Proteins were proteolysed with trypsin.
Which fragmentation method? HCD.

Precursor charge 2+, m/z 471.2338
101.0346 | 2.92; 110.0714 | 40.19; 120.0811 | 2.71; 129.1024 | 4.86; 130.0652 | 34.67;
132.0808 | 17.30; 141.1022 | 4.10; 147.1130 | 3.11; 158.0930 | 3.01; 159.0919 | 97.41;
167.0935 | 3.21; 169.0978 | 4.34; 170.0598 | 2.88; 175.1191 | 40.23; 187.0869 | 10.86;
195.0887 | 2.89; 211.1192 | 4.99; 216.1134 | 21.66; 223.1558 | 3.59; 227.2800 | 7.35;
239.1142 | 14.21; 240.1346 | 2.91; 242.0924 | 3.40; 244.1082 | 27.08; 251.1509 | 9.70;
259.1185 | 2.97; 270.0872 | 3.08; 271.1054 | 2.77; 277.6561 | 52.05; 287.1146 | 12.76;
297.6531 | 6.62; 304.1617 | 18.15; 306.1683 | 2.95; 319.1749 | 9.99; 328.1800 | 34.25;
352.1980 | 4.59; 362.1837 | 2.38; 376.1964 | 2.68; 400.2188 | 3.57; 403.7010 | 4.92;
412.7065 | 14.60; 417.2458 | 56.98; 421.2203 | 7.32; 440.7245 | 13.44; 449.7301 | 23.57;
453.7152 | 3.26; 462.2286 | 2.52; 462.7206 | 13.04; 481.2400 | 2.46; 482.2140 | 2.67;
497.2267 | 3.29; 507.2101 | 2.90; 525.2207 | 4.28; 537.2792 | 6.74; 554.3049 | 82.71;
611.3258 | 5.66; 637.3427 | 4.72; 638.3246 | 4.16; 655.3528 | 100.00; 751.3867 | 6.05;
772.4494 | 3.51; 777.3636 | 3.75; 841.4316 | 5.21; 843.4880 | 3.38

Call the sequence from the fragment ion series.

A neutral mass of 940.453 Da follows from the precursor at m/z 471.2338 with charge 2+.

y ladder, starting at 19.018 for water plus a proton, read from the C-terminus:
y1 175.1191: +156.1013 = R
y2 304.1617: +129.0426 = E
y3 417.2458: +113.0841 = L/I
y4 554.3049: +137.0591 = H
y5 655.3528: +101.0479 = T
y6 841.4316: +186.0788 = W
Step from the final y ion to the whole peptide (MH+): 100.03 = G with the terminal +43.01

b ions in order from the N-terminus, measured from a proton (1.007):
b1 101.0346: +100.0273 = G with the terminal +43.01
b2 287.1146: +186.0800 = W
b4 525.2207: +238.1061 = perhaps H + T (order unknown)
Step from the final b ion to the whole peptide (MH+ - H2O): 398.23 = an unread stretch

The match is the peptide [Carbamyl]-GWTHLER. Its calculated mass is 940.452 Da. The ladders do not distinguish L from I.

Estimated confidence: 85%
Annotated peaks: 175.1191 y(1); 304.1617 y(2); 417.2458 y(3); 554.3049 y(4); 277.6561 y(4)^2; 655.3528 y(5); 328.1800 y(5)^2; 841.4316 y(6); 421.2203 y(6)^2; 101.0346 b(1); 287.1146 b(2); 525.2207 b(4); 158.0930 y(1)-17; 400.2188 y(3)-17; 537.2792 y(4)-17; 637.3427 y(5)-18; 638.3246 y(5)-17; 319.1749 y(5)-18^2; 412.7065 y(6)-17^2; 507.2101 b(4)-18; 259.1185 a(2); 497.2267 a(4); 462.2286 precursor-18^2; 462.7206 precursor-17^2; 211.1192 TH-28 internal; 223.1558 HL-28 internal; 239.1142 TH internal; 251.1509 HL internal; 352.1980 THL internal; 481.2400 THLE internal; 110.0714 immonium H; 159.0919 immonium W